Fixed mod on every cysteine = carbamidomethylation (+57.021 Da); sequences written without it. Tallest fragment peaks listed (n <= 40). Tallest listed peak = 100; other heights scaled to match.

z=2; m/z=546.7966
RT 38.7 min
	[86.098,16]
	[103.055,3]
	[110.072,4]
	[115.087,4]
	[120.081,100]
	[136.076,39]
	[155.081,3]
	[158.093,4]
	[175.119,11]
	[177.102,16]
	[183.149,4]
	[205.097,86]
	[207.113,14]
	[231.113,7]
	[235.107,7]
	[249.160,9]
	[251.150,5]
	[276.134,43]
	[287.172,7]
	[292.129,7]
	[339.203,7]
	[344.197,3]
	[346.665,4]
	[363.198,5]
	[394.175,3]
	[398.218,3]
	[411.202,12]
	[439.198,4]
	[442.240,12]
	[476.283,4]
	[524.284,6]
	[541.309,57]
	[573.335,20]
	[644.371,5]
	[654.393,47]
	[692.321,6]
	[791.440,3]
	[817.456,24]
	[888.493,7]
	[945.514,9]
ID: FGAYIVD(-18.01)GLR
Estimated confidence: 85%
Next best: another sequence or form (prob. 15%)
Modified residues: dehydration on D7; Chemical formula: C52H77N13O13; Calculated mass: 1091.5764 Da; Error: +2.1 ppm; Matched intensity: 83%; Measured neutral mass: 1091.579 Da
Peak labels: 86.10 (immonium L/I), 120.08 (immonium F), 136.08 (immonium Y), 158.09 (y1-NH3), 175.12 (y1), 177.10 (a2), 205.10 (b2), 207.11 (int(AY-CO)), 235.11 (int(AY)), 276.13 (b3), 292.13 (int(GAY)), 411.20 (a4), 439.20 (b4), 442.24 (y4), 524.28 (y5-NH3), 541.31 (y5), 654.39 (y6), 817.46 (y7), 888.49 (y8), 945.51 (y9)

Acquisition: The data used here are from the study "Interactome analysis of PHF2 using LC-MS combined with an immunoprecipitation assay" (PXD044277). Species of origin: Homo sapiens. Conditions of this sample: strain: HepG2; material: cells; genotype: overexpression of Flag/SBP-tagged PHF2; extract: streptavidin affinity pull-down; treatment: bait: Flag/SBP-PHF2. Protease used: trypsin. The fragmentation method was HCD, and the measurements were made on Q Exactive.